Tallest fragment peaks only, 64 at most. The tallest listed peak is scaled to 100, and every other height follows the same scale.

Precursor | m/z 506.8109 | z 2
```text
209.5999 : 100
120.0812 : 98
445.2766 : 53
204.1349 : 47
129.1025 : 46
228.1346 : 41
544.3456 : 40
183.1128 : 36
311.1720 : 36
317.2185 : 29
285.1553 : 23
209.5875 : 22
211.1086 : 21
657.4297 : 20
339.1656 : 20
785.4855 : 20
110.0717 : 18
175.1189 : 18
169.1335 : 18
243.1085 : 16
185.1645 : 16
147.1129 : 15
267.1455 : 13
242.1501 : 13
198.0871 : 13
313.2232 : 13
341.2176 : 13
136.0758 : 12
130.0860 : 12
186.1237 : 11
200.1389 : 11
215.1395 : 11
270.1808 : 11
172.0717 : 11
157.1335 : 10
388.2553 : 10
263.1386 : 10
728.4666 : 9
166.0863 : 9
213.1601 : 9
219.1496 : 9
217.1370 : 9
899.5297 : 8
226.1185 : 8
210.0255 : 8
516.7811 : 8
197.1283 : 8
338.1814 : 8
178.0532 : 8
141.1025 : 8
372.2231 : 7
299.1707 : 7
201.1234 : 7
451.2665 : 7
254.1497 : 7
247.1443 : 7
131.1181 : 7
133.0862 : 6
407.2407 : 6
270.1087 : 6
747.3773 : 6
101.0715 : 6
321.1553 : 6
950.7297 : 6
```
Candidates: {"LNGALVGALGK": "99%"}
PTMs: none
Molecular formula: C45H81N13O13
Bonds covered: 10 of 10
Observed mass: 1011.607 Da
Residues the ladder does not order: none
Interpreted peaks: y1-H2O at 129.10, y1-NH3 at 130.09, y1 at 147.11, y2-H2O at 186.12, a2 at 200.14, y2 at 204.13, b2-NH3 at 211.11, b2 at 228.13, internal-GAL at 242.15, internal-NGA at 243.11, b3-H2O at 267.15, internal-LVG at 270.18, b3 at 285.16, internal-GALG at 299.17, y3 at 317.22, b4-H2O at 338.18, b4-NH3 at 339.17, internal-GALV at 341.22, y4 at 388.26, y5 at 445.28, b5-H2O at 451.27, y6 at 544.35, y7 at 657.43, y8 at 728.47, y9 at 785.49, y10 at 899.53

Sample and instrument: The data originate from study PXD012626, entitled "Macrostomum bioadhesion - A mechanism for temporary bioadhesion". Derived from Macrostomum lignano. Footprint, tail tissue or PNA pull-down proteins reduced (DTT), alkylated (iodoacetamide), digested with trypsin, chymotrypsin, V8, LysC or LysN, ZipTip C18 cleanup; nano-HPLC C18 column coupled to Q Exactive. Experimental condition: strain: DV1. The peptides come from proteins digested with trypsin. Data were collected with HCD fragmentation on Q Exactive.